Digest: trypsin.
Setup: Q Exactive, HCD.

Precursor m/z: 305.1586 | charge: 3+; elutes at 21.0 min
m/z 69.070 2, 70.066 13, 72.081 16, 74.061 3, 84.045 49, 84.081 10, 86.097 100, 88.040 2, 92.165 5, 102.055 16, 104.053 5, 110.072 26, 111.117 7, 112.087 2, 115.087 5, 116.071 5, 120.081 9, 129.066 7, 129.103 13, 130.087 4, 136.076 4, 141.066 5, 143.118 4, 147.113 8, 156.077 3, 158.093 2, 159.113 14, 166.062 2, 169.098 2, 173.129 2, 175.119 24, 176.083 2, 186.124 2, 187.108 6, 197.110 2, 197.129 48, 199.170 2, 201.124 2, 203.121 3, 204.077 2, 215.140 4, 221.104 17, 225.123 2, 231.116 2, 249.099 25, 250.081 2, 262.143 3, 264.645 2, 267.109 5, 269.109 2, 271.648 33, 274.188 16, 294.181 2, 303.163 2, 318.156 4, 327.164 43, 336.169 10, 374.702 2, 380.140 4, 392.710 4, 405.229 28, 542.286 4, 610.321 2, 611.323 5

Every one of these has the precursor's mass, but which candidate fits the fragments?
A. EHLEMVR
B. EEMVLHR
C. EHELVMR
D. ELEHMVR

D

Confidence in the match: very high, 99%
Labelled peaks: immonium V at 72.081, immonium E-H2O at 84.045, immonium L/I at 86.097, a_1 at 102.055, immonium M at 104.053, immonium H at 110.072, immonium R-NH3 at 112.087, y_1-NH3 at 158.093, y_1 at 175.119, y_3++ at 203.121, a_2 at 215.140, b_2-H2O at 225.123, int(MV) at 231.116, int(EH-H2O) at 249.099, y_6+++ at 262.143, int(EH) at 267.109, int(HM) at 269.109, y_4++ at 271.648, y_2 at 274.188, y_5-H2O++ at 327.164, y_5++ at 336.169, y_6++ at 392.710, y_3 at 405.229, y_4 at 542.286